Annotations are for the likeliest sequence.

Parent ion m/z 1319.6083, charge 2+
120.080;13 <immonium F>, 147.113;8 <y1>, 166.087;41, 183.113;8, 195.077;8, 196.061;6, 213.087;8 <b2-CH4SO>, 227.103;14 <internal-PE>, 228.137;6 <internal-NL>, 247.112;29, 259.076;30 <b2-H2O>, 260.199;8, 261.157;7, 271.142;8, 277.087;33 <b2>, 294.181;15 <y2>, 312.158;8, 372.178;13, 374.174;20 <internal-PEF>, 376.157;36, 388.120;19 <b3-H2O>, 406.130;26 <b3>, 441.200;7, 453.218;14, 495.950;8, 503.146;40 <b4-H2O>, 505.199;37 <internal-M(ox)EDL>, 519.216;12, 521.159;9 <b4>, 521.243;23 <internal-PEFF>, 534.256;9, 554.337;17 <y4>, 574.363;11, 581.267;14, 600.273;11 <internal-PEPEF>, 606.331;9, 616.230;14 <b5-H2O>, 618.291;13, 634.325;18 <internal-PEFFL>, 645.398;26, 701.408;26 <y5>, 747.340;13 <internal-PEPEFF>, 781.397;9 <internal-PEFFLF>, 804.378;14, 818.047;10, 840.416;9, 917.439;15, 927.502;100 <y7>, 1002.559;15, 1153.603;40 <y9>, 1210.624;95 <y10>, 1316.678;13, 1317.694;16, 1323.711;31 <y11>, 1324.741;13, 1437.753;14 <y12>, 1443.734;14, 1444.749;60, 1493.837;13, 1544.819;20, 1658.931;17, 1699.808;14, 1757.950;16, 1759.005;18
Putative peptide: EM(ox)EDLGFTDFNLGPEPEFFLFK
Estimated confidence: confident
Modified residues: oxidation on M2; Calculated monoisotopic mass: 2637.1985 Da; Mass error: +1.3 ppm; Backbone bonds with an ion: 12 of 21; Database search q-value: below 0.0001; Observed mass: 2637.202 Da

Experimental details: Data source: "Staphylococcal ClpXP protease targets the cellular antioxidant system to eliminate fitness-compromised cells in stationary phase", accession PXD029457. Organism(s): Staphylococcus aureus. Protease for the digest: trypsin. Mass spectrometer: Orbitrap Fusion Lumos.